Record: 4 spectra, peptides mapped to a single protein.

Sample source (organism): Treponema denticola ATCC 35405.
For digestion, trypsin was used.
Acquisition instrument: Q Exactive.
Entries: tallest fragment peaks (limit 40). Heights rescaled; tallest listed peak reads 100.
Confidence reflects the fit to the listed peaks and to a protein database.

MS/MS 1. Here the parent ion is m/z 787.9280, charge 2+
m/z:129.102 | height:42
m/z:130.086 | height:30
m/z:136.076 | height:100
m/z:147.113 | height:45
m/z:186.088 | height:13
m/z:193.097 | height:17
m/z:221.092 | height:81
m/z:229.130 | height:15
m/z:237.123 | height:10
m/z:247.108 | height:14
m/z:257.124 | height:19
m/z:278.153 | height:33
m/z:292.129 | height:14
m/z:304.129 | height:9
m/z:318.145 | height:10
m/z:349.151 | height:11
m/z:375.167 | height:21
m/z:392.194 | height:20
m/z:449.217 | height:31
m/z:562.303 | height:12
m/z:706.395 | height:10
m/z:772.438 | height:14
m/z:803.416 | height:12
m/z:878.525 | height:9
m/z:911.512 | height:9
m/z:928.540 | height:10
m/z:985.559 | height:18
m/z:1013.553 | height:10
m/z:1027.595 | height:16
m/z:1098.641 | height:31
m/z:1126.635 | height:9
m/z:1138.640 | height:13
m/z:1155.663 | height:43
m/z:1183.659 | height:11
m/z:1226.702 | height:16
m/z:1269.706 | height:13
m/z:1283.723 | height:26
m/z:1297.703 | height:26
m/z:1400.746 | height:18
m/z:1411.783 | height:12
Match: YGAGAGAVRPIIGNMK (0.99)
Peaks accounted for: y1-H2O (129.102) | y1-NH3 (130.086) | immonium Y (136.076) | y1 (147.113) | int. GAG (186.088) | a2 (193.097) | b2 (221.092) | int. GAGA (257.124) | y2 (278.153) | b3 (292.129) | b4 (349.151) | y3-NH3 (375.167) | y3 (392.194) | y4 (449.217) | y5 (562.303) | y15(2+) (706.395) | y7 (772.438) | b9 (803.416) | y8-NH3 (911.512) | y8 (928.540) | a11 (985.559) | b11 (1013.553) | y10 (1098.641) | b12 (1126.635) | y11-NH3 (1138.640) | y11 (1155.663) | b13 (1183.659) | y12 (1226.702) | a14 (1269.706) | y13 (1283.723) | b14 (1297.703) | y15 (1411.783)

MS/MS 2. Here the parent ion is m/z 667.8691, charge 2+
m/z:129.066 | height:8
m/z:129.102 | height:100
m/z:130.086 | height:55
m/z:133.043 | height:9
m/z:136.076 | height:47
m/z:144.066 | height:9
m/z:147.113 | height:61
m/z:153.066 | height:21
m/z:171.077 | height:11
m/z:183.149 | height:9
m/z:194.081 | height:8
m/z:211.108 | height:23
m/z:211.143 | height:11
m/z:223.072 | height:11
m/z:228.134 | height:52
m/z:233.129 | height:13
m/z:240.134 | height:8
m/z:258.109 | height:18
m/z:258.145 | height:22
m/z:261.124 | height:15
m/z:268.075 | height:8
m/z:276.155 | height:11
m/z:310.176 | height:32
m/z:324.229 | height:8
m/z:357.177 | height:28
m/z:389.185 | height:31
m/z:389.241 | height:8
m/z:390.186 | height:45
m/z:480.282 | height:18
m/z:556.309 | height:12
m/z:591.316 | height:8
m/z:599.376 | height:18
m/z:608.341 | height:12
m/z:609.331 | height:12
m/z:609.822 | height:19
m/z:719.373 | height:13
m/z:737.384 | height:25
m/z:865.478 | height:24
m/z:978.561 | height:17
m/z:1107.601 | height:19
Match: VQELKEQGLYK (0.99)
Peaks accounted for: y1-H2O (129.102) | y1-NH3 (130.086) | immonium Y (136.076) | y1 (147.113) | b2-NH3 (211.108) | b2 (228.134) | int. KE-H2O (240.134) | int. QE (258.109) | int. KE (258.145) | y2 (310.176) | b3 (357.177) | y4 (480.282) | y5-NH3 (591.316) | y5 (608.341) | y10-H2O(2+) (609.331) | y10-NH3(2+) (609.822) | y6-H2O (719.373) | y6 (737.384) | y7 (865.478) | y8 (978.561) | y9 (1107.601)

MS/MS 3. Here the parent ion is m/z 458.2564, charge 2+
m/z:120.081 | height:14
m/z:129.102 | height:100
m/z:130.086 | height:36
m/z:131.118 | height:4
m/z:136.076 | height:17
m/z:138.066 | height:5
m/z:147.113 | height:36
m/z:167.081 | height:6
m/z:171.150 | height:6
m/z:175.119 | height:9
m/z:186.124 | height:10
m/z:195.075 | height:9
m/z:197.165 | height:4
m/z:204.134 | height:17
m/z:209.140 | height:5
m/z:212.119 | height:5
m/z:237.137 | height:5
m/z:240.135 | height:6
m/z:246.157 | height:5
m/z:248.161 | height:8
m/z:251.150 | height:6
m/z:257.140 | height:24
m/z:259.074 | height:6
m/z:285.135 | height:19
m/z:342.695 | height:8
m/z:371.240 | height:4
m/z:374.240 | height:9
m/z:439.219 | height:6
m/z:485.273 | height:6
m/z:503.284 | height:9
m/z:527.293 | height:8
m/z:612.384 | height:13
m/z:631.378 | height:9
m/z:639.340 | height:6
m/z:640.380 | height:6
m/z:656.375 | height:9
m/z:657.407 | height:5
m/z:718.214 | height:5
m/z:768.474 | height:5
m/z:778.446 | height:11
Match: HFKEGLGK (0.99)
Peaks accounted for: immonium F (120.081) | y1-H2O (129.102) | y1-NH3 (130.086) | y1 (147.113) | y2-H2O (186.124) | y2 (204.134) | a2 (257.140) | b2 (285.135) | y4 (374.240) | y5-H2O (485.273) | y5 (503.284) | y6 (631.378) | y7 (778.446)

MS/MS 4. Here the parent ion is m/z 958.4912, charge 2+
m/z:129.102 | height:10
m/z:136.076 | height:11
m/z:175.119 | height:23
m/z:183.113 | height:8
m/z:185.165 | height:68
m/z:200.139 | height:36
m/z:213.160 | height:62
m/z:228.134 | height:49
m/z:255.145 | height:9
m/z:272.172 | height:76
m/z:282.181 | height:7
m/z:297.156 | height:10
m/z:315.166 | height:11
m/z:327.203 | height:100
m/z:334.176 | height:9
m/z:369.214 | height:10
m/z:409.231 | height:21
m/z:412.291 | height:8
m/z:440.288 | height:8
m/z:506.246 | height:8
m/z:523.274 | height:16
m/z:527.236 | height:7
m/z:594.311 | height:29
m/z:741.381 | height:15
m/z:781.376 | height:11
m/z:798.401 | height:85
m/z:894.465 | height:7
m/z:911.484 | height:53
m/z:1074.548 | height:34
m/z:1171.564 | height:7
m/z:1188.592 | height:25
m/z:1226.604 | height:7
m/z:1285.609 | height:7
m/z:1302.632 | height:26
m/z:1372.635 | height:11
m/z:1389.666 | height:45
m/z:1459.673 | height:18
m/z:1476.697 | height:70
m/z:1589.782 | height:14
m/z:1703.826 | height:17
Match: VINLSSNNYLGFANHPR (0.99)
Peaks accounted for: immonium Y (136.076) | y1 (175.119) | a2 (185.165) | int. IN-CO (200.139) | b2 (213.160) | int. IN (228.134) | y2-NH3 (255.145) | y2 (272.172) | int. NLS-H2O (297.156) | int. NLS (315.166) | b3 (327.203) | int. YLG (334.176) | y3 (409.231) | a4 (412.291) | b4 (440.288) | y4-NH3 (506.246) | y4 (523.274) | y5 (594.311) | y6 (741.381) | y7-NH3 (781.376) | y7 (798.401) | y8-NH3 (894.465) | y8 (911.484) | y9 (1074.548) | y10-NH3 (1171.564) | y10 (1188.592) | y11-NH3 (1285.609) | y11 (1302.632) | y12-NH3 (1372.635) | y12 (1389.666) | y13-NH3 (1459.673) | y13 (1476.697) | y14 (1589.782) | y15 (1703.826)

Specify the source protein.
8-amino-7-oxononanoate synthase (TDE_2194, Q73KM3).

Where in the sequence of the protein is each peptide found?
VQELKEQGLYK (14-24), VINLSSNNYLGFANHPR (44-60), YGAGAGAVRPIIGNMK (72-87), HFKEGLGK (306-313).

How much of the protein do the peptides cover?
Sequence coverage: 52/395 residues, 13%.